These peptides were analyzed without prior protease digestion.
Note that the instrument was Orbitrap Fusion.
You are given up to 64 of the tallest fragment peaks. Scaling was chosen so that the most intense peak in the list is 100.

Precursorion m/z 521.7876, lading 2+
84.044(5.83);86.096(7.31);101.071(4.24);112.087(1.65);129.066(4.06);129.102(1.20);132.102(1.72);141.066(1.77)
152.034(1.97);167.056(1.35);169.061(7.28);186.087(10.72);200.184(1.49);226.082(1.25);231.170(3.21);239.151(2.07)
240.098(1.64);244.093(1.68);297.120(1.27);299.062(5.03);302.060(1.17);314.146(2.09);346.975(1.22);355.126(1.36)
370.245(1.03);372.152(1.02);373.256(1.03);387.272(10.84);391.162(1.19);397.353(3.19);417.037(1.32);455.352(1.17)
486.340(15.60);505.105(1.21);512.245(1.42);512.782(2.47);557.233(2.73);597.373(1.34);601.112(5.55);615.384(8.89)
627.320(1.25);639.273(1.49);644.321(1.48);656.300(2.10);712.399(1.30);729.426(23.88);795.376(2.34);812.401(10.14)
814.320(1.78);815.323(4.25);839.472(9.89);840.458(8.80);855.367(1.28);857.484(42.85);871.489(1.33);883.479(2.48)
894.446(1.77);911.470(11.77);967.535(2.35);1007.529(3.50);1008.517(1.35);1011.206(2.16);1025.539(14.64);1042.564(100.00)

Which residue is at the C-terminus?
Leucine or isoleucine, written L/I.

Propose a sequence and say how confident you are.
GQQNEVRVL (0.99)

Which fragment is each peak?
84.04 (Imm-E-H2O) | 86.10 (Imm-L/I) | 101.07 (Imm-Q) | 112.09 (Imm-R-NH3) | 132.10 (y1) | 169.06 (b2-NH3) | 186.09 (b2) | 226.08 (internal NE-H2O) | 231.17 (y2) | 244.09 (internal NE) | 297.12 (b3-NH3) | 314.15 (b3) | 370.25 (y3-NH3) | 372.15 (internal QNE) | 387.27 (y3) | 486.34 (y4) | 512.78 (precursor-H2O²⁺) | 557.23 (b5) | 597.37 (y5-H2O) | 615.38 (y5) | 639.27 (b6-NH3) | 656.30 (b6) | 712.40 (y6-NH3) | 729.43 (y6) | 795.38 (b7-NH3) | 812.40 (b7) | 839.47 (y7-H2O) | 840.46 (y7-NH3) | 857.48 (y7) | 883.48 (a8) | 894.45 (b8-NH3) | 911.47 (b8) | 967.54 (y8-H2O) | 1042.56 (precursor)

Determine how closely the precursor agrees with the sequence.
Using the theoretical m/z of 521.7856, one obtains an error of +3.8 ppm.